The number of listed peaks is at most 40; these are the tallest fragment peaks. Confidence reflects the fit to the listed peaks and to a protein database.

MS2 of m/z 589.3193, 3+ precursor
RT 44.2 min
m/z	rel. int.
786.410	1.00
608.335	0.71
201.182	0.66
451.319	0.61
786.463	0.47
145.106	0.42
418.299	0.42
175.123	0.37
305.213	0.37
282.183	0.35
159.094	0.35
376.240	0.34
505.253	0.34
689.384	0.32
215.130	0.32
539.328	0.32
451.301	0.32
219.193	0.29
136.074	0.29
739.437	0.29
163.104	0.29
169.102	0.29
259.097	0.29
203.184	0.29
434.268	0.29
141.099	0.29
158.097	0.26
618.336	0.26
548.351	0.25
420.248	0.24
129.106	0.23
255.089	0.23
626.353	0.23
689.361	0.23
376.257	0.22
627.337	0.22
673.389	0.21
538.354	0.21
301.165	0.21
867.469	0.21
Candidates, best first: {"[iTRAQ8plex]-AYSLQLPALWSGR": 0.99}
Modified residues: an iTRAQ 8-plex tag on the N-terminus
Elemental formula: C75[13C]7H128N21[15N]O21
Precursor error: -26.5 ppm
Intensity explained: 41%
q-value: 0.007
Annotated peaks: y1 = 175.123 | y4 = 505.253 | y5 = 618.336 | y6 = 689.384 | y7 = 786.410 | b1 = 376.257 | b2 = 539.328 | b3 = 626.353 | b4 = 739.437 | y1-NH3 = 158.097 | y3-H2O = 301.165 | b3-H2O = 608.335 | int(LPA) = 282.183 | Imm-Y = 136.074 | Imm-W = 159.094

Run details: Species: Arachis hypogaea. Sample conditions: run type: fraction series; material: shell; extract: high-pH reversed-phase peptide fraction; itraq channels: mixed treatment conditions. Digested with trypsin. The instrument in this experiment was TripleTOF 5600.